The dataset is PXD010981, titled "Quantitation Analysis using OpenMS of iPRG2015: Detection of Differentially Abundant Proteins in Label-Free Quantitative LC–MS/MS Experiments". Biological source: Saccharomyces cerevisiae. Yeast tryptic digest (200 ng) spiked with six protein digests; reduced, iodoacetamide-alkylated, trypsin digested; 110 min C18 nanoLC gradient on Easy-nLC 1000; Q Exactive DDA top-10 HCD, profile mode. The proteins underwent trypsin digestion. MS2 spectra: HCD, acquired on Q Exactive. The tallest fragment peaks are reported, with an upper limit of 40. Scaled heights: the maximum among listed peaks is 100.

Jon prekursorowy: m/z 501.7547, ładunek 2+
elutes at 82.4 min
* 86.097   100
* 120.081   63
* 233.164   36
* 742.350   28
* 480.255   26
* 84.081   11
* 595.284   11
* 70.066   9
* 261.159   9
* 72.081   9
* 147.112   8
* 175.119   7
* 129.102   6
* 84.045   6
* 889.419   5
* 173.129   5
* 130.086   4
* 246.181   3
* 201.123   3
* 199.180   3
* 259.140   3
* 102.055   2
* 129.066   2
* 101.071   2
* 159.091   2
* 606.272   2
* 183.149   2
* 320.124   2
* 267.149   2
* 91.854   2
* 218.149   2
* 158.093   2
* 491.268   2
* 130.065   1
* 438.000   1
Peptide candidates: {"LFFDGFTR": "99%"}
Elemental formula: C49H67N11O12; Calculated monoisotopic mass: 1001.4971 Da; Mass error: -2.2 ppm; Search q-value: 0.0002; Observed mass: 1001.495 Da; Residues the ladder does not order: G5-T7
Interpreted peaks: immonium L/I 86.097, immonium F 120.081, y1-NH3+ 158.093, y1+ 175.119, a2+ 233.164, y2-NH3+ 259.140, b2+ 261.159, internal FDG 320.124, y4+ 480.255, y5+ 595.284, y6+ 742.350, y7+ 889.419